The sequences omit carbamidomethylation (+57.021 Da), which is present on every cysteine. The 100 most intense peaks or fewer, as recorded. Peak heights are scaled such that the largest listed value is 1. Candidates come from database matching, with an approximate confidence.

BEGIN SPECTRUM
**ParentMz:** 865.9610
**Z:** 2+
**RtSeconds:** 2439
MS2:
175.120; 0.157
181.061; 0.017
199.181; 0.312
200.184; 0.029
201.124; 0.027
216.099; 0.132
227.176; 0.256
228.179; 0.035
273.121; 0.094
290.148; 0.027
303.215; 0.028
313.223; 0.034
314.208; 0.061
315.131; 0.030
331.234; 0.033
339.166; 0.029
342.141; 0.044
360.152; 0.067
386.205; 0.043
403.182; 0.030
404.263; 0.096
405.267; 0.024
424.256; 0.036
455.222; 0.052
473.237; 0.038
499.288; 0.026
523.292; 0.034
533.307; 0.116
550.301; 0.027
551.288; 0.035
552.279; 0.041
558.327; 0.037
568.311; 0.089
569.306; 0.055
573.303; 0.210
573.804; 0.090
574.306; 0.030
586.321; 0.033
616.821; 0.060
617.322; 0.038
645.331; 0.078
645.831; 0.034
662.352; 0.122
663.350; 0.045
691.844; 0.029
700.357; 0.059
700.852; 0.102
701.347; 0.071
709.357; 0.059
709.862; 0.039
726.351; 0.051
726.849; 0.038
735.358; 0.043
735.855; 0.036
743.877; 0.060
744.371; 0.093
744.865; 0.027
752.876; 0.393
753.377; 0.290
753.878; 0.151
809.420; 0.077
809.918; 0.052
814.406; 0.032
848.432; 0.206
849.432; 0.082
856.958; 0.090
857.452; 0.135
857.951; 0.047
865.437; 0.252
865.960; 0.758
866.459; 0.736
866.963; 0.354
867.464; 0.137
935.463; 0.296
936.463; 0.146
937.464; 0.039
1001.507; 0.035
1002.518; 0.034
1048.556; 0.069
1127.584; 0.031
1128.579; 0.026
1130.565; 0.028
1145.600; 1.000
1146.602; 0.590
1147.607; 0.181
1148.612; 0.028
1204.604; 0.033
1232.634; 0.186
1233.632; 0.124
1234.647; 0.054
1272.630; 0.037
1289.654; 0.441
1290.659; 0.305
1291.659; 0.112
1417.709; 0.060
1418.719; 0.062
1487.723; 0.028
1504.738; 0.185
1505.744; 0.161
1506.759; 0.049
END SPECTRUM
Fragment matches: 175.120 [y1 +R] | 303.215 [y2 +K] | 404.263 [y3 +T] | 533.307 [y4 +E] | 662.352 [y5 +E] | 848.432 [y6 +W] | 935.463 [y7 +S] | 1048.556 [y8 +L] | 1145.600 [y9 +P] | 573.303 [y9^2] | 1232.634 [y10 +S] | 616.821 [y10^2] | 1289.654 [y11 +G] | 645.331 [y11^2] | 1417.709 [y12 +Q] | 709.357 [y12^2] | 1504.738 [y13 +S] | 752.876 [y13^2] | 809.420 [y14^2 +L] | 227.176 [b2 +LL] | 314.208 [b3 +S] | 499.288 [b5 +QG] | 586.321 [b6 +S] | 1127.584 [y9-18] | 1272.630 [y11-17] | 700.357 [y12-18^2] | 700.852 [y12-17^2] | 1487.723 [y13-17] | 743.877 [y13-18^2] | 424.256 [b4-18] | 568.311 [b6-18] | 199.181 [a2] | 558.327 [a6] | 856.958 [precursor-18^2] | 857.452 [precursor-17^2] | 865.960 [precursor^2] | 201.124 [int(LS)] | 216.099 [int(SQ)] | 273.121 [int(SQG)] | 360.152 [int(SQGS)] | 386.205 [int(LSQG)] | 200.184 [a2 M+1] | 228.179 [b2 M+1] | 405.267 [y3 M+1] | 573.804 [y9^2 M+1] | 574.306 [y9^2 M+2] | 617.322 [y10^2 M+1] | 645.831 [y11^2 M+1] | 663.350 [y5 M+1] | 701.347 [y12-17^2 M+1] | 709.862 [y12^2 M+1] | 753.377 [y13^2 M+1] | 753.878 [y13^2 M+2] | 809.918 [y14^2 M+1] | 849.432 [y6 M+1] | 857.951 [precursor-17^2 M+1] | 866.459 [precursor^2 M+1] | 866.963 [precursor^2 M+2] | 867.464 [precursor^2 M+3] | 936.463 [y7 M+1] | 937.464 [y7 M+2] | 1128.579 [y9-18 M+1] | 1146.602 [y9 M+1] | 1147.607 [y9 M+2] | 1148.612 [y9 M+3] | 1233.632 [y10 M+1] | 1290.659 [y11 M+1] | 1291.659 [y11 M+2] | 1418.719 [y12 M+1] | 1505.744 [y13 M+1] | 1506.759 [y13 M+2]
Likeliest peptide: LLSQGSPLSWEETKR, probability 99%
Formula: C76H123N21O25
Calculated monoisotopic mass: 1729.8999 Da
Share of listed intensity explained: 89%
Species: Homo sapiens

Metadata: Species sampled: Homo sapiens. Note that fragmentation was by HCD.